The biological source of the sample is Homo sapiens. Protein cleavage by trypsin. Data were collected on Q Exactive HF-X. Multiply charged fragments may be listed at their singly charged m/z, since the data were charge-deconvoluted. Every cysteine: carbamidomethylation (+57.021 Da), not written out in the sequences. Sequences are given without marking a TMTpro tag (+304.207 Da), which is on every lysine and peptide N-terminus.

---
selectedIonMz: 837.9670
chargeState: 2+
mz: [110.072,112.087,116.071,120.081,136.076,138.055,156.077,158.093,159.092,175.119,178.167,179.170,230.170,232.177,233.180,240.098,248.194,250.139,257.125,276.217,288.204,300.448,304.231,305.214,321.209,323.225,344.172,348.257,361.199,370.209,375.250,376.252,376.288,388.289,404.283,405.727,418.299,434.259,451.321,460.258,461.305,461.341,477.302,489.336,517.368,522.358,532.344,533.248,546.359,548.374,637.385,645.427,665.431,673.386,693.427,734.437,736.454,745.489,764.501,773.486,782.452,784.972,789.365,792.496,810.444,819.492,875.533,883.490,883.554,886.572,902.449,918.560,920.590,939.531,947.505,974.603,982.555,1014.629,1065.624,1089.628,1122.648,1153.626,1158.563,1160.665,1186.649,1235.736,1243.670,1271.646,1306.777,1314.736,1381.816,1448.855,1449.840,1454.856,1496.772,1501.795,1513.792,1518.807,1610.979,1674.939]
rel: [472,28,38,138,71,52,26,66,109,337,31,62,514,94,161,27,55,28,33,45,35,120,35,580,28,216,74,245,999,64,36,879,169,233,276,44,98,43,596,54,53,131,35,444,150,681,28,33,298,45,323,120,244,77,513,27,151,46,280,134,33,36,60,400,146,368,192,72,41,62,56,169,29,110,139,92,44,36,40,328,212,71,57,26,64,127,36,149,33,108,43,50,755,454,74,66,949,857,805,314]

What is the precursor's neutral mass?
Computed: 1673.919 Da. Method: (m/z − 1.00728) × 2.

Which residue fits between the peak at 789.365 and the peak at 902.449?
Here the gap is 113.084, a match for leucine or isoleucine (L/I) with its residue mass of 113.084.

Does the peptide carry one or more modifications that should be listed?
No.

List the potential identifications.
  VLQQLQQGDWR	99%

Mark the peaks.
112.087 → immonium R-NH3
158.093 → y_1-NH3
159.092 → immonium W
175.119 → y_1
305.214 → whole tag
344.172 → y_2-NH3
361.199 → y_2
376.288 → a_1
404.283 → b_1
517.368 → b_2
533.248 → y_4
645.427 → b_3
745.489 → a_4
773.486 → b_4
789.365 → y_6
886.572 → b_5
902.449 → y_7
1014.629 → b_6
1158.563 → y_9
1271.646 → y_10
1314.736 → b_9

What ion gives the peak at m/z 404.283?
Assignment for m/z 404.283: b_1, i.e. the first residue (V), charge 1+.

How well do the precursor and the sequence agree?
The m/z calculates to 837.9660, so the error is +1.2 ppm.